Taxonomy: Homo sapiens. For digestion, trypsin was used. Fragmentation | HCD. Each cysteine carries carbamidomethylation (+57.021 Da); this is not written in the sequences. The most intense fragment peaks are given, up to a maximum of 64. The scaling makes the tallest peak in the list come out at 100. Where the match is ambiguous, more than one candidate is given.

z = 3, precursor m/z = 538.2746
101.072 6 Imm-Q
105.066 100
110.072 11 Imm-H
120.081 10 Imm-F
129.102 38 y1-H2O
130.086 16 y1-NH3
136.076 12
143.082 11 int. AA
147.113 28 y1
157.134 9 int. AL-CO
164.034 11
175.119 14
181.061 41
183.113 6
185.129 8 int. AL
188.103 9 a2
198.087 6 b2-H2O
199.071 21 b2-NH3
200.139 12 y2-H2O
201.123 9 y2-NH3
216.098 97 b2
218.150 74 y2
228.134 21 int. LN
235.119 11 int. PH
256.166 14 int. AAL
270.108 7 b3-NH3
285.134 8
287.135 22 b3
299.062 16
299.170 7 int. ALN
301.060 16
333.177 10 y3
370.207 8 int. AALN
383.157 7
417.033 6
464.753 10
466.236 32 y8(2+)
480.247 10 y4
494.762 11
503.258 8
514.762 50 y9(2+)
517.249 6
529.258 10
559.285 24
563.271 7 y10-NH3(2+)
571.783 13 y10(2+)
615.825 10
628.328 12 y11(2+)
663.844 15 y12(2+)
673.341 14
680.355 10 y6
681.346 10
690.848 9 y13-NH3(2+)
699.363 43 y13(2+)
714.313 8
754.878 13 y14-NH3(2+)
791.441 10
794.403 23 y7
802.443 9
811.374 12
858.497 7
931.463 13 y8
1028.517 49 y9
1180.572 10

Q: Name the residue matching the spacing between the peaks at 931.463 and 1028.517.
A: The difference is 97.054, which corresponds to proline (P), residue mass 97.053.

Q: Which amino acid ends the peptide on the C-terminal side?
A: The residue is lysine (K).

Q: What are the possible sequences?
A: SQAALNPHNTVFDAK (secure)

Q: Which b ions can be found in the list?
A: b2 and b3.

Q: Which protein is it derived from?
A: Heat shock 70 kDa protein 6 (HSPA6, P17066), residues 59 to 73 (other genes whose proteins hold it: 1).

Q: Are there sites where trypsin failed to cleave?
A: Zero.

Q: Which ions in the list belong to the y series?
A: y1, y2, y3, y4, y6, y7, y8, y9, y10, y11, y12 and y13.